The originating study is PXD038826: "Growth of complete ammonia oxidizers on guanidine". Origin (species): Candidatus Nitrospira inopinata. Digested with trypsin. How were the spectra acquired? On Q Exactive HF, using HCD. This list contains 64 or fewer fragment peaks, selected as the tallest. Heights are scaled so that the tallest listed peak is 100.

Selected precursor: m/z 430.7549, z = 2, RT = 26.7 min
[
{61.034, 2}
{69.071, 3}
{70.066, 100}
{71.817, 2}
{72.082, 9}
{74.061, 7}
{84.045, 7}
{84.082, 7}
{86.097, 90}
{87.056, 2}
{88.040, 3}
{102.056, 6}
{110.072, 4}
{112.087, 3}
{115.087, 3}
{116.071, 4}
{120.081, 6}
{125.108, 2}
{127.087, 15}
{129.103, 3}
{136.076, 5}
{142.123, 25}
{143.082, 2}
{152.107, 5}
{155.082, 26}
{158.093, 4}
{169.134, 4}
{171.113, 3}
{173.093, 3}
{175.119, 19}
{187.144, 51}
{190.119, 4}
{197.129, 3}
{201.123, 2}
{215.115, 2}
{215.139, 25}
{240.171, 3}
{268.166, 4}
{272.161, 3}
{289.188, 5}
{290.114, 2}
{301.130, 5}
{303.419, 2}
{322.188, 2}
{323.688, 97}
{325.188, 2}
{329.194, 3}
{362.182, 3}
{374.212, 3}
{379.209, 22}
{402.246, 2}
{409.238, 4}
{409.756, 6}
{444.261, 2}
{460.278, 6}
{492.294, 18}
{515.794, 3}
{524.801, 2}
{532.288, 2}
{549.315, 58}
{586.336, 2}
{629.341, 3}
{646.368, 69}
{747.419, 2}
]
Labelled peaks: 175.12 y1 +R, 322.19 y2 +F, 379.21 y3 +G, 492.29 y4 +I, 549.32 y5 +G, 646.37 y6 +P, 323.69 y6++, 747.42 y7 +T, 374.21 y7++, 215.14 b2 +IT, 158.09 y1-NH3, 362.18 y3-NH3, 532.29 y5-NH3, 629.34 y6-NH3, 197.13 b2-H2O, 187.14 a2, 127.09 PG-CO internal, 155.08 PG internal, 171.11 GI internal, 268.17 PGI internal, 325.19 PGIG internal, 70.07 imm P, 74.06 imm T, 86.10 imm L/I, 112.09 imm R-NH3, 120.08 imm F
Ranking:
1) ITPGIGFR, 0.99
Modifications: none
Molecular formula: C40H65N11O10
Mass error: +4.2 ppm
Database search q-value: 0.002
Measured neutral mass: 859.495 Da
Order taken from the database: none